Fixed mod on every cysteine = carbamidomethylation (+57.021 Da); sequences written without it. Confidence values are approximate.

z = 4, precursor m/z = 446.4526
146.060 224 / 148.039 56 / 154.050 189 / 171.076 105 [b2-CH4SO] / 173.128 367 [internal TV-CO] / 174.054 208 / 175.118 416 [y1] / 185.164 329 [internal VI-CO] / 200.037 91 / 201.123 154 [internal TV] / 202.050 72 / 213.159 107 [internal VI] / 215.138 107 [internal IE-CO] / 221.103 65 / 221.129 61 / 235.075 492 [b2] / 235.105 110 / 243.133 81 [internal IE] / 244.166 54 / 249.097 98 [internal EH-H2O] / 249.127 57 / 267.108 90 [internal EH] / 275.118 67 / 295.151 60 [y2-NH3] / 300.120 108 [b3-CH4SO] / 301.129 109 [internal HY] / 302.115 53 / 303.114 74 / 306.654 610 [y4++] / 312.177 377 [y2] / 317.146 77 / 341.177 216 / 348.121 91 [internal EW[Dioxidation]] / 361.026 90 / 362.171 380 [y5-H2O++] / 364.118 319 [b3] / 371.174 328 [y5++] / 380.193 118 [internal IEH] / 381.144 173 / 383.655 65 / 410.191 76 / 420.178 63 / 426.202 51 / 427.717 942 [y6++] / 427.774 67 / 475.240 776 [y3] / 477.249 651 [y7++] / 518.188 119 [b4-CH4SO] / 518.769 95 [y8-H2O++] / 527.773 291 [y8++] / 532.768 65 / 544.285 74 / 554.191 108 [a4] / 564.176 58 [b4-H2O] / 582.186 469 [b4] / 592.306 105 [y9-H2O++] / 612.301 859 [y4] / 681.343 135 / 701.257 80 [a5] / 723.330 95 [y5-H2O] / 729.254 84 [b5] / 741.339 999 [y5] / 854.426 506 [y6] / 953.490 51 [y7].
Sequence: SM[Oxidation]EW[Dioxidation]FTVIEHYHR
Certainty: highly likely
Not ruled out: nothing close
Formula: C80H111N21O24S
Precursor mass error: -1.0 ppm
Share of listed intensity explained: 81%
Bonds covered: 11 of 12
Protein match: Myosin-binding protein C, slow-type (Mybpc1, A0A571BEN1)
Species: Mus musculus
Stretches of unproven order: S1-M2

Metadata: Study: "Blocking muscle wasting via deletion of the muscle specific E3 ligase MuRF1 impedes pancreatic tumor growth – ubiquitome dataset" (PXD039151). The material is from Mus musculus. Conditions of this sample: material: tibialis anterior muscle (pooled); extract: diGly (K-ε-GG) ubiquitin remnant peptide enrichment. Protease for the digest: trypsin. The instrument was Orbitrap Fusion Lumos, and the fragmentation method was HCD.